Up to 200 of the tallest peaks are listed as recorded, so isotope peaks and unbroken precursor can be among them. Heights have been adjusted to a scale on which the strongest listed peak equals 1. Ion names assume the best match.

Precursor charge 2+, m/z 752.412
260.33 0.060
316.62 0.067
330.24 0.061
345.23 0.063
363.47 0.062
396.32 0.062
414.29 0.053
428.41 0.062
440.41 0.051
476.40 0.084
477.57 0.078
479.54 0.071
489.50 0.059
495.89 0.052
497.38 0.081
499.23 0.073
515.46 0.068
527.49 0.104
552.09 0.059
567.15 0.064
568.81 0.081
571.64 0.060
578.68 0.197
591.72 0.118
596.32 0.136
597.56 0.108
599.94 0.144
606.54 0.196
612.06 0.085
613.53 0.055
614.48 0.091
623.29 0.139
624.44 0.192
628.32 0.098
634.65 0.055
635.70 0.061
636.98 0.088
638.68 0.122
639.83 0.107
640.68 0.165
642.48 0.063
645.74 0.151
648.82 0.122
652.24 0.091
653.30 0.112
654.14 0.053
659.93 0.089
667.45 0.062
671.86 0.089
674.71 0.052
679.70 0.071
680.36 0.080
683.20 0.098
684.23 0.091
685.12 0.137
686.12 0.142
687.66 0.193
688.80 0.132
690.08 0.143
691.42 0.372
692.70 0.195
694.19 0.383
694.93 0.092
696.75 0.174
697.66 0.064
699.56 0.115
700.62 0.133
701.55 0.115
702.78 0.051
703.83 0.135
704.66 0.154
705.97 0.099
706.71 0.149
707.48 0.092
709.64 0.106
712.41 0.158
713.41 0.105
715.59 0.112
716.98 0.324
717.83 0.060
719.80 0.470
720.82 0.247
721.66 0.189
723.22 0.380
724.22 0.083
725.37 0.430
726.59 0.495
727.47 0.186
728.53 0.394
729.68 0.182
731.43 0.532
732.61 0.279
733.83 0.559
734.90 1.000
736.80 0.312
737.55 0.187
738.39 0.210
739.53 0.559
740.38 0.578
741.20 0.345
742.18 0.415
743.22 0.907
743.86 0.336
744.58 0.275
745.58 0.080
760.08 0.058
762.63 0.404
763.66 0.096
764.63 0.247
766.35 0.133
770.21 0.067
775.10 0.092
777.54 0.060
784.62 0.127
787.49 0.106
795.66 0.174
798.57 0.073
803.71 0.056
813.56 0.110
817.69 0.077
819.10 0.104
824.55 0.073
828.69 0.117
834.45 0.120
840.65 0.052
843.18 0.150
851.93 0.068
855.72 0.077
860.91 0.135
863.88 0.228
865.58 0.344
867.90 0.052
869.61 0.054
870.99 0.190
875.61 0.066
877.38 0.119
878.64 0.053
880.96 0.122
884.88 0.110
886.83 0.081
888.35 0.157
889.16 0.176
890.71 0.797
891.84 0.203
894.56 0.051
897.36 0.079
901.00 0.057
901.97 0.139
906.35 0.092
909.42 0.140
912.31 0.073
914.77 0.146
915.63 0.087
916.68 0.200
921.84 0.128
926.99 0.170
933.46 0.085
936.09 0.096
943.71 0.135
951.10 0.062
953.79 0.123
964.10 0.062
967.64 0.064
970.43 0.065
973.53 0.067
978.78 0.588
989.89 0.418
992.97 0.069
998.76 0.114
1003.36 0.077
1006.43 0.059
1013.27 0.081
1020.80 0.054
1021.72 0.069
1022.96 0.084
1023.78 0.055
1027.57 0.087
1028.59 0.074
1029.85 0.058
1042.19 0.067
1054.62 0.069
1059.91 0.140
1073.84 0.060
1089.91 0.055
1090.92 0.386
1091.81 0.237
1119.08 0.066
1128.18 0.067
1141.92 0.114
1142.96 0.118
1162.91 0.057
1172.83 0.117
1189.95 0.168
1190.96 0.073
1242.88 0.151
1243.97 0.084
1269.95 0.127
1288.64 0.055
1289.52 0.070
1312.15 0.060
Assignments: 363.47 is y3 +TSR, 476.40 is y4 +L, 691.42 is y6 +TN, 762.63 is y7 +A, 890.71 is y8 +Q, 989.89 is y9 +V, 1090.92 is y10 +T, 1189.95 is y11 +V, 414.29 is b4, 515.46 is b5 +T, 614.48 is b6 +V, 813.56 is b8 +QA, 914.77 is b9 +T, 1141.92 is b11 +NL, 1242.88 is b12 +T, 1073.84 is y10-NH3, 396.32 is b4-H2O, 497.38 is b5-H2O, 795.66 is b8-H2O, 743.22 is parent-H2O++, 763.66 is y7 isotope, 891.84 is y8 isotope, 915.63 is b9 isotope, 1091.81 is y10 isotope, 1190.96 is y11 isotope, 1243.97 is b12 isotope
ID: SQVVTVQATNLTSR
Match probability: 0.99
Lower-ranked matches: none
Elemental formula: C62H110N20O23; Calculated monoisotopic mass: 1502.8053 Da; Cleavages seen: 10 of 13; Source protein: Uncharacterized protein (SELMODRAFT_416167, D8RYA7); Taxon: Selaginella moellendorffii; Precursor neutral mass: 1502.809 Da

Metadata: The sample derives from Selaginella moellendorffii. Conditions of this sample: run type: fraction series; material: green tissue; extract: native protein extract, size exclusion chromatography; fraction: SEC fraction 06. The digestion used trypsin. The peptides were measured on Orbitrap Fusion Lumos. Fragment m/z values are accurate only to about 0.5.